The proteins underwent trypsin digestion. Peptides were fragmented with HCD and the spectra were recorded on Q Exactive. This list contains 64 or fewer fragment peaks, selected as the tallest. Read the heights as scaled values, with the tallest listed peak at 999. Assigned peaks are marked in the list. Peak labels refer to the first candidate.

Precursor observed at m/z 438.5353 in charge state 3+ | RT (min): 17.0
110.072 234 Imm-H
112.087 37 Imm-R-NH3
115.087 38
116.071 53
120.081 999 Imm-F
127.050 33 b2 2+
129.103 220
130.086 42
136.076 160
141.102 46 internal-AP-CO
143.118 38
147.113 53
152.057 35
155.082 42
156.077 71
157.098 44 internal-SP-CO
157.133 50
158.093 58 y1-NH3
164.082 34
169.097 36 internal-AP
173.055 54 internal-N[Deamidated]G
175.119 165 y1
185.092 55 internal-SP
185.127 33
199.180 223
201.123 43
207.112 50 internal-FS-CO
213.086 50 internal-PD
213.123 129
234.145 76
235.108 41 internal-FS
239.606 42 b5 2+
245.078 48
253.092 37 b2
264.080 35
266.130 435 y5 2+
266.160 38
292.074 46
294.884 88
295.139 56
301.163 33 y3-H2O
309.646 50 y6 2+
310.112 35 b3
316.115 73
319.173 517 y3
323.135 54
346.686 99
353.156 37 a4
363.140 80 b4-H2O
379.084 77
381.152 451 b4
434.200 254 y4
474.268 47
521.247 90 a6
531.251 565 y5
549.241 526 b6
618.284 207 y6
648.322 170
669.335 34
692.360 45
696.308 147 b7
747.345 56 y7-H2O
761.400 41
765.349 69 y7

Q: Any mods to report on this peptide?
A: Yes, the peptide bears deamidation on N2.

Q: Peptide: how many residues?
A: Peptide length = 13 residues.

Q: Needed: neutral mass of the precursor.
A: 1312.584 Da; that is (m/z − 1.00728) times 3.

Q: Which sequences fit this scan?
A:
#1 HN[Deamidated]GAPAFSPDGSR | 98%

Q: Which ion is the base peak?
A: The ion at m/z 120.081 is Imm-F, corresponding to the immonium ion of phenylalanine.

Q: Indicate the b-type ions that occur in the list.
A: b2, b3, b4, b5, b6 and b7.

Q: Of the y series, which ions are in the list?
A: y1, y3, y4, y5, y6 and y7.